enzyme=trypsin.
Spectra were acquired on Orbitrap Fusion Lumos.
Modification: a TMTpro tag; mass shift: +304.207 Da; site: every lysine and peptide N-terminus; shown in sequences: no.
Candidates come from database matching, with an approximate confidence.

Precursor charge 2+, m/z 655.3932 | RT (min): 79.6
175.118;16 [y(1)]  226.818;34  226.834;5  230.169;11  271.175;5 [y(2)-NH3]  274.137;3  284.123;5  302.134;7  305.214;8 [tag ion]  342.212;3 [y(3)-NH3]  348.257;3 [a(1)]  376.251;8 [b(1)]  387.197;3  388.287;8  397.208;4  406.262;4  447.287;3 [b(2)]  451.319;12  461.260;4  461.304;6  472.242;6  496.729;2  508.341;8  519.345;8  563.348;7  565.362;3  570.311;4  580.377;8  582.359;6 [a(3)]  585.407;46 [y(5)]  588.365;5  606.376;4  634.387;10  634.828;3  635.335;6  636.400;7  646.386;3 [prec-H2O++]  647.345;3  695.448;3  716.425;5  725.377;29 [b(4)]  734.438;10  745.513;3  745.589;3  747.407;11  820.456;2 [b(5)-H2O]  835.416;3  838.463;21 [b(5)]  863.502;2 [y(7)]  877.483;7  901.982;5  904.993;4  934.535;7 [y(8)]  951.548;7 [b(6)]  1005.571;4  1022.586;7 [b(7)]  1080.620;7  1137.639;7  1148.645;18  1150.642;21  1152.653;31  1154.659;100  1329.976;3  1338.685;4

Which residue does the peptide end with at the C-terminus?
R, arginine.

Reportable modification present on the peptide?
None.

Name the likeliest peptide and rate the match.
AAYDLLALR, near certain
Probably co-isolated: TISQLYDPEKGMFLPDR (4+, m/z 655.36): 387.197 y(3), 519.345 b(2), 606.376 b(3), 734.438 b(4), 835.416 y(7)